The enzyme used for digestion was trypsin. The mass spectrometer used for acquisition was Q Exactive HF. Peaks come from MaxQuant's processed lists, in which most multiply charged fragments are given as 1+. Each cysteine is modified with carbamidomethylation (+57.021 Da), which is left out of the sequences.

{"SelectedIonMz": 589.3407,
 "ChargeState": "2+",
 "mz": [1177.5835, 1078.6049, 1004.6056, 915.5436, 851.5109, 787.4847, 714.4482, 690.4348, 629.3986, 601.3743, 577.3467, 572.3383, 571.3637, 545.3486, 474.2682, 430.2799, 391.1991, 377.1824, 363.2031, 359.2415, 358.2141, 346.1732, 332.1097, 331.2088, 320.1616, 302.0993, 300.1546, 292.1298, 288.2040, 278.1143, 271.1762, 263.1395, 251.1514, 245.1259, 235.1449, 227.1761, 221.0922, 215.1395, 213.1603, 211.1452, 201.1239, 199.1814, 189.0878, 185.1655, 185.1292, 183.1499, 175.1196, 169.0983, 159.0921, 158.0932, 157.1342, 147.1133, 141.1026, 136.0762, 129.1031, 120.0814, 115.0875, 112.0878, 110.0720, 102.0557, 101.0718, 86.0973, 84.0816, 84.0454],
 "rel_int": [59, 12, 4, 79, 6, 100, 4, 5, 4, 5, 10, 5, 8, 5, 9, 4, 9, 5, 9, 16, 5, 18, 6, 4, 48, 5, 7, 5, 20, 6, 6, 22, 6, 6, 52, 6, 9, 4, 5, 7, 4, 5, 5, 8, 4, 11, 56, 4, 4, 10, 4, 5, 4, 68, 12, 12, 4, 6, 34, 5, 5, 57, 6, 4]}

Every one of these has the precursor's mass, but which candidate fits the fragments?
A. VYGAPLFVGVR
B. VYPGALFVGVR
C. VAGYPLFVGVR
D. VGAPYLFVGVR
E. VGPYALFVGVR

A; VYGAPLFVGVR.

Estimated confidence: confident, 99%
What each peak is:
86.10  L/I immonium
112.09  R-17 immonium
120.08  F immonium
136.08  Y immonium
141.10  int AP-28
158.09  y1-17
169.10  int AP
175.12  y1
183.15  int PL-28
211.15  int PL
221.09  int YG
235.14  a2
245.13  b2-18
263.14  b2
292.13  int YGA
320.16  b3
331.21  y3
358.21  int PLF
363.20  a4
391.20  b4
430.28  y4
577.35  y5
690.43  y6
787.48  y7
915.54  y9
1078.60  y10